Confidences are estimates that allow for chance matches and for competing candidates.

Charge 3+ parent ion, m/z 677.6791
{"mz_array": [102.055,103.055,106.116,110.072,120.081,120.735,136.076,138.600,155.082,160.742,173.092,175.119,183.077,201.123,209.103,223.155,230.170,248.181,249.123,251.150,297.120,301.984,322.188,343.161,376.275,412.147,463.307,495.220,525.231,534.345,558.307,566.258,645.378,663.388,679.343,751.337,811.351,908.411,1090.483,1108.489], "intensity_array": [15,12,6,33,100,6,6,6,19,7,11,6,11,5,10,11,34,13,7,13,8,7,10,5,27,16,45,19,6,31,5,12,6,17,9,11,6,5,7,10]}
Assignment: EANDLAHLEDLFEASK[TMT6plex] (90%)
Modified residues: a TMT 6/10/11-plex tag on K16 | Molecular formula: C86[13C]4H140N21[15N]O31 | Monoisotopic mass: 2030.0159 Da | Precursor error: -0.2 ppm | Share of listed intensity explained: 77% | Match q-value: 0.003 | Order not shown by the fragments: E1-H7, L8-D10, L11-F12
Fragment assignments:
- a1, 102.055
- imm H, 110.072
- imm F, 120.081
- a2, 173.092
- b2-H2O, 183.077
- int AH, 209.103
- y2-H2O++, 223.155
- tag ion, 230.170
- int HL, 251.150
- b3-H2O, 297.120
- int LAH, 322.188
- int NDL, 343.161
- y1, 376.275
- b4-H2O, 412.147
- y2, 463.307
- int HLED, 495.220
- b5-H2O, 525.231
- y3, 534.345
- y4-H2O, 645.378
- y4, 663.388
- b7, 751.337
- b10-H2O, 1090.483
- b10, 1108.489

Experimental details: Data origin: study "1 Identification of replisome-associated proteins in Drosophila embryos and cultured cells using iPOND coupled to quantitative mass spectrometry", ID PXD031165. The sample was taken from Drosophila melanogaster. Recorded for this sample: material: whole embryos; time: 3-5 h after egg laying (post-MZT); extract: iPOND streptavidin pull-down of EdU-labelled nascent chromatin; multiplexed conditions: EdU pulse and thymidine chase replicates. The digesting enzyme was trypsin. The fragmentation method was HCD.